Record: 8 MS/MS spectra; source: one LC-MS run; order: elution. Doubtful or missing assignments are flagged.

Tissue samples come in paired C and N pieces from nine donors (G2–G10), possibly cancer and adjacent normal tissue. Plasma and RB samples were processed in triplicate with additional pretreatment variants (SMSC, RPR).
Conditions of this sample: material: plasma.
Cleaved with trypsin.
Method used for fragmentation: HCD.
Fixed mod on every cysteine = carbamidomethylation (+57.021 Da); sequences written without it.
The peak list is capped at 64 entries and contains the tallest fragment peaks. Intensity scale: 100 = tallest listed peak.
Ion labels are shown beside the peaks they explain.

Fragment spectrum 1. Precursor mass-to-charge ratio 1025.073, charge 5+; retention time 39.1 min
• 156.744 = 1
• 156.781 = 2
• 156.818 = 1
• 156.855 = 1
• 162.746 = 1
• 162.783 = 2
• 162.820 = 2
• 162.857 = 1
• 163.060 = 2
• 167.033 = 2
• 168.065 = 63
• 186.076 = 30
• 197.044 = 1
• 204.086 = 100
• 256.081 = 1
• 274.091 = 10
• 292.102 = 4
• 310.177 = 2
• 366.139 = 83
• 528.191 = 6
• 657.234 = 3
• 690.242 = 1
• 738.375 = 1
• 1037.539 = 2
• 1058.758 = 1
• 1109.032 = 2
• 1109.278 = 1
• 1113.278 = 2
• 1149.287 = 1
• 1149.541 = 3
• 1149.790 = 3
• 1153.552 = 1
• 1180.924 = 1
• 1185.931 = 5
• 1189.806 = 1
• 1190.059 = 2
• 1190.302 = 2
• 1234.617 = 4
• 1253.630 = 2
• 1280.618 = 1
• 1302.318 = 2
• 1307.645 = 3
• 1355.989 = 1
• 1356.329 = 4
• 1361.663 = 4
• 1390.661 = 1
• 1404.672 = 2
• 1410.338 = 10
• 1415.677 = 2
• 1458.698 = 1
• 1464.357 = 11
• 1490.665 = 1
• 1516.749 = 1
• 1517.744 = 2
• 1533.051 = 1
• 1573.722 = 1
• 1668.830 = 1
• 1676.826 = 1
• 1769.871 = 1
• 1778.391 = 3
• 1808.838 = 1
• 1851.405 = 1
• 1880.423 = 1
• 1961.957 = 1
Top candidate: no peptide assigned

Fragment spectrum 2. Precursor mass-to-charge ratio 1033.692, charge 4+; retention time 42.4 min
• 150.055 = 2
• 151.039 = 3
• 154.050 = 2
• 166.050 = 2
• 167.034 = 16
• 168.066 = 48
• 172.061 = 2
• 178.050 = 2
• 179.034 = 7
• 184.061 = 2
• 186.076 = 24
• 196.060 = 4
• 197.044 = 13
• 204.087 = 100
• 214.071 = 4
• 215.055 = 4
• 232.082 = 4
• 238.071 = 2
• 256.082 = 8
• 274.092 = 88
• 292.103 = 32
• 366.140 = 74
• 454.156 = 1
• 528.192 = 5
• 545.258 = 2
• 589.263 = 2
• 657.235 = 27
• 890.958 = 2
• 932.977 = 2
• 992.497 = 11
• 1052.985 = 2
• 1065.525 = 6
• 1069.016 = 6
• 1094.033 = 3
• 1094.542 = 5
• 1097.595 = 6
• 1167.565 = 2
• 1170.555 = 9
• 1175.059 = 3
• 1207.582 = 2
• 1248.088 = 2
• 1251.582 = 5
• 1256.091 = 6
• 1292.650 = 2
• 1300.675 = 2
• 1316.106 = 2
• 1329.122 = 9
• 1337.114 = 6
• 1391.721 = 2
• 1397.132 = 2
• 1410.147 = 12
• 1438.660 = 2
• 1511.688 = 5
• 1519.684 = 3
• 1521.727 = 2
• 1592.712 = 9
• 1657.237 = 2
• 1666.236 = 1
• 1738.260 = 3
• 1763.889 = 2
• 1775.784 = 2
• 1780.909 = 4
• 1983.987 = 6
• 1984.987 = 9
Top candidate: not identified

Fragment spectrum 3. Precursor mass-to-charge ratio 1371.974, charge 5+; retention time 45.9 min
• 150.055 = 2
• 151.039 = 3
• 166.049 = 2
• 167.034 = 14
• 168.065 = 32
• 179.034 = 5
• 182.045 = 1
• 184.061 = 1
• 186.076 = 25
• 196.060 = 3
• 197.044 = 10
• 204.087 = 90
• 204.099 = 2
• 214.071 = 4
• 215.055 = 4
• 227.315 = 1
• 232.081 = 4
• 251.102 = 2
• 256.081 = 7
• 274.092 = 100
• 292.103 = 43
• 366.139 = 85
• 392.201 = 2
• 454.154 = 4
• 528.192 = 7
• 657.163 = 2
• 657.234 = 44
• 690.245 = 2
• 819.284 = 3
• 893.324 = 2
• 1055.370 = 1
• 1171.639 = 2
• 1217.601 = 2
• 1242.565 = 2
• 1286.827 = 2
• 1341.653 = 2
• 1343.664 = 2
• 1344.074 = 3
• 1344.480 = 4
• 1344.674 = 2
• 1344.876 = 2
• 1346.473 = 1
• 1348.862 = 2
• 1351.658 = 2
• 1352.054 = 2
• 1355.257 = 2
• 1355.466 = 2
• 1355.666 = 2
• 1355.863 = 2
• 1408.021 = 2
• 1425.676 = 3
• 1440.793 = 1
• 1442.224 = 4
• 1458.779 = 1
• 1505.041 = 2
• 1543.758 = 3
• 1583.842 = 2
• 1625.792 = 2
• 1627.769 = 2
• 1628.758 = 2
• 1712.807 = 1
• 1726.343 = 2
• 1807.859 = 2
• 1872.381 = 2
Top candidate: no confident match

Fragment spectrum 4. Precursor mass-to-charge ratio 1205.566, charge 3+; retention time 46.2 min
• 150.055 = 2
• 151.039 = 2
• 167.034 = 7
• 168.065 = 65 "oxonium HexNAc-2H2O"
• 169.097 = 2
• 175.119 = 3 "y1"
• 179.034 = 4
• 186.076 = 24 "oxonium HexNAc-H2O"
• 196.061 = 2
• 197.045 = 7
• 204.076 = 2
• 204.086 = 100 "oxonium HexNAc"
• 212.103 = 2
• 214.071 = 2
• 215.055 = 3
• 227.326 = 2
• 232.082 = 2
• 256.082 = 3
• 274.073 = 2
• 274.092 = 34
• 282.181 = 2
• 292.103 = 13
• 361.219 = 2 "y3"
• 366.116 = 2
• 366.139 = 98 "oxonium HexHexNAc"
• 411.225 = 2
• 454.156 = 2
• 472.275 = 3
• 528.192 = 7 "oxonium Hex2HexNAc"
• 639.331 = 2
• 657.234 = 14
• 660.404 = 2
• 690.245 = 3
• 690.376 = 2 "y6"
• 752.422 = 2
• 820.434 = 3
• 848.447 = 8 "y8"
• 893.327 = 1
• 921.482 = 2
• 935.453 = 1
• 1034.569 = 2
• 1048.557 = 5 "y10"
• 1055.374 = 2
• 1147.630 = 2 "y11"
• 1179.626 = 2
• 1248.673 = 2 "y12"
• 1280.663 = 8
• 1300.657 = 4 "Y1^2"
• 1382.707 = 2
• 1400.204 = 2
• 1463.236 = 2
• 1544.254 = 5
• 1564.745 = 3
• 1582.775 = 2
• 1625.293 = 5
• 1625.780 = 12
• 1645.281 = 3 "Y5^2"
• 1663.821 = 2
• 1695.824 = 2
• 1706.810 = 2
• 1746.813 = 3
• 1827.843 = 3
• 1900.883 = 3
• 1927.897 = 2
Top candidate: GCVLLSYLNETVTVSASLESVR, glycosylated (about 1216 Da of glycan, composition uncertain), taking the precursor as the M+1 isotope peak, 90%

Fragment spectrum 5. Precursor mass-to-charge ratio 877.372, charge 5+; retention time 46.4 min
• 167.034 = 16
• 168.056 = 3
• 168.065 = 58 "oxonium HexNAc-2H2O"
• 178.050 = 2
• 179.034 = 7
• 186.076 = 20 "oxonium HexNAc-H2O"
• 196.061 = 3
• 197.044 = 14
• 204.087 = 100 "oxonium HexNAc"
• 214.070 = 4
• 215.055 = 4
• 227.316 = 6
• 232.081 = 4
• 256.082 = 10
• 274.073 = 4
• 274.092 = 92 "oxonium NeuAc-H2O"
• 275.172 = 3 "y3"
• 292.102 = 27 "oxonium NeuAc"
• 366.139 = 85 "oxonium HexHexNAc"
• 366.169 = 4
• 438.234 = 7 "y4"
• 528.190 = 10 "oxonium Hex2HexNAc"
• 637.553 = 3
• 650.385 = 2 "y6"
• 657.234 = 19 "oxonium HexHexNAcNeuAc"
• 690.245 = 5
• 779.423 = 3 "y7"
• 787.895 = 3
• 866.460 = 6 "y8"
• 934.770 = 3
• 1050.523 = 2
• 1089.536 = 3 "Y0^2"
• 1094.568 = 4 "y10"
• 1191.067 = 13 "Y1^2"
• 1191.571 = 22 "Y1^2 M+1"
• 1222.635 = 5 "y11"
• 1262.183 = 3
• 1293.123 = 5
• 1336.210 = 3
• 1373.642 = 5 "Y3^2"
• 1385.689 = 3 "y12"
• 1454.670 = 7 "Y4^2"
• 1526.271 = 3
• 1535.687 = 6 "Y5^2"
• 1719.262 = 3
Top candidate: SLTFN[Glycan:HexNAc4Hex5NeuAc2]ETYQDISELVYGAK, 90%
Mods: an N-glycan of composition HexNAc4Hex5NeuAc2 on N5
Residues whose order the peaks leave open: S1-T7, D10-I11, L14-V15, G17-K19

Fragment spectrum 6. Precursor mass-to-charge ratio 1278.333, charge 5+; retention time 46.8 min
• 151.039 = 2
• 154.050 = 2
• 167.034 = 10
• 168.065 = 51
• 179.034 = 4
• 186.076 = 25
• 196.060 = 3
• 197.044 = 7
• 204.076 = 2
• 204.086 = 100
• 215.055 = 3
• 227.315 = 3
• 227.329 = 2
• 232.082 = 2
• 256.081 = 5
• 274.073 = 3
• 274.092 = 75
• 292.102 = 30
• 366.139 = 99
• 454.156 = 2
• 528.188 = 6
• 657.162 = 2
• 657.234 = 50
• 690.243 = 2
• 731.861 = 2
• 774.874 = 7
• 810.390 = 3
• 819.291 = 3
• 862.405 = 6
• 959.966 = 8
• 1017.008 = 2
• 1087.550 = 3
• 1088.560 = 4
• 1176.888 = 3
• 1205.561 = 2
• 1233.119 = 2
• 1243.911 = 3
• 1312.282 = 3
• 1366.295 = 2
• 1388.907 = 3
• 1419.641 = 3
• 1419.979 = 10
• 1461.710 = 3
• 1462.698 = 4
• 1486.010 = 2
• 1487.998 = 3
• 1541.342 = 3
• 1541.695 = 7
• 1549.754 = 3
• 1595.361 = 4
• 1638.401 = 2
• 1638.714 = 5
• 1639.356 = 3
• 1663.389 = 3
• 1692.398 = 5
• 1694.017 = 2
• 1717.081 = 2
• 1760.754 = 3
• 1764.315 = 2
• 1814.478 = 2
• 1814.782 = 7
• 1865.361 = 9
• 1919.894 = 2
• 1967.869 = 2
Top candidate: none found

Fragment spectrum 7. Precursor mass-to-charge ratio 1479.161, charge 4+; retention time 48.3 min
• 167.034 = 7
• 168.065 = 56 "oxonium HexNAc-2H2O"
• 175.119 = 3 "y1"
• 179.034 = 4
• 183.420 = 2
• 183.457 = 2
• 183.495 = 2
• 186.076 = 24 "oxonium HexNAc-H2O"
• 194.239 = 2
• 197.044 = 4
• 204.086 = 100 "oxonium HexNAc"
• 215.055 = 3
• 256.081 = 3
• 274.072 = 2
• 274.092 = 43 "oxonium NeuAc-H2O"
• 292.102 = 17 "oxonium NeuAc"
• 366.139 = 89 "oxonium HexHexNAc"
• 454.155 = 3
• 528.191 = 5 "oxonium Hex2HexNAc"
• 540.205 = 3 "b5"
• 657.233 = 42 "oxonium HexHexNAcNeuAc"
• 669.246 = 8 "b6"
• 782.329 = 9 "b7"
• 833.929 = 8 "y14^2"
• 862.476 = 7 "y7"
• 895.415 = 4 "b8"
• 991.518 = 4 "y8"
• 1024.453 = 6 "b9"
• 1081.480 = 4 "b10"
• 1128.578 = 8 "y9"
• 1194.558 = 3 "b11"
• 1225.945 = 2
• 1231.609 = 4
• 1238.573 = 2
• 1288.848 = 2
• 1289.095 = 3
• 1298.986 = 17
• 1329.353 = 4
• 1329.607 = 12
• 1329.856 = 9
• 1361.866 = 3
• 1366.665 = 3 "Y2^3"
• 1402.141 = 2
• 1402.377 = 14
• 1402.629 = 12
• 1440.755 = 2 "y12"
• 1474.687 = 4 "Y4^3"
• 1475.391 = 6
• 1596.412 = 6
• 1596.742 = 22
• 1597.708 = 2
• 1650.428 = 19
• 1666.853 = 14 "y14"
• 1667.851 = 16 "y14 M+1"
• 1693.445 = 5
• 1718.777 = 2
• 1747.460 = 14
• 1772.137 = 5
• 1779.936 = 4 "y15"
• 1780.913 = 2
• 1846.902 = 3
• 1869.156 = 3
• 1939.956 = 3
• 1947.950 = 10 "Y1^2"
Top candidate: ADTHDEILEGLNFNLTEIPEAQIHEGFQELLR with an N-glycan of about 2222 Da, composition not settled, 90%

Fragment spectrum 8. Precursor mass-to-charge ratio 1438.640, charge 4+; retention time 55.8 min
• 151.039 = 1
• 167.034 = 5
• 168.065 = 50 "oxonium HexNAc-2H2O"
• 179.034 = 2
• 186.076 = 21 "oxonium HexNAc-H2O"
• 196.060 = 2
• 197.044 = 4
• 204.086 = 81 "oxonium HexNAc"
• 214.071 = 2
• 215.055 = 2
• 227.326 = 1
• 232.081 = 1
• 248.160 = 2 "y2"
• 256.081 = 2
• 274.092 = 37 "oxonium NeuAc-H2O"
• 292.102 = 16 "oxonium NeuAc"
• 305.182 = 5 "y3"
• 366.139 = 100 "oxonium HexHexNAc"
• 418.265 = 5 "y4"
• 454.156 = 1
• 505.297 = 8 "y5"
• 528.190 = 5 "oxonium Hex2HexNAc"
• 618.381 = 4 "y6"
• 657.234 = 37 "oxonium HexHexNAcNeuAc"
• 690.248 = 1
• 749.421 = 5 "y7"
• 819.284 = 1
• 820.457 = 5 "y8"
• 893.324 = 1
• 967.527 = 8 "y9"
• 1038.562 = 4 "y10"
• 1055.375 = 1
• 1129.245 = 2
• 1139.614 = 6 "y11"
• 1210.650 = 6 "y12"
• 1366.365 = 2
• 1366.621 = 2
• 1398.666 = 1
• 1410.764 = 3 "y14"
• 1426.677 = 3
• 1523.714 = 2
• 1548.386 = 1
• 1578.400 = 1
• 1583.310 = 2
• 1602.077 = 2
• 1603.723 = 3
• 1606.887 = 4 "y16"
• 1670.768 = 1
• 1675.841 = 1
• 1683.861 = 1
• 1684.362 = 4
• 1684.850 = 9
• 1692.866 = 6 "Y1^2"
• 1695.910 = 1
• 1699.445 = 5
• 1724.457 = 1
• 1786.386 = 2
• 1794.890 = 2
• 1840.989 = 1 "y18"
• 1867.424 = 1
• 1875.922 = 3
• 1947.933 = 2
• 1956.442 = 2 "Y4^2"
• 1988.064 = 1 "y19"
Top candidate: QLAHQSN[Glycan:HexNAc5Hex6NeuAc2]STNIFFSPVSIATAFAMLSLGTK, 90%
Mods: an N-glycan of composition HexNAc5Hex6NeuAc2 on N7
Residues whose order the peaks leave open: Q1-I11, F13-S14, P15-V16, S17-I18, T29-K30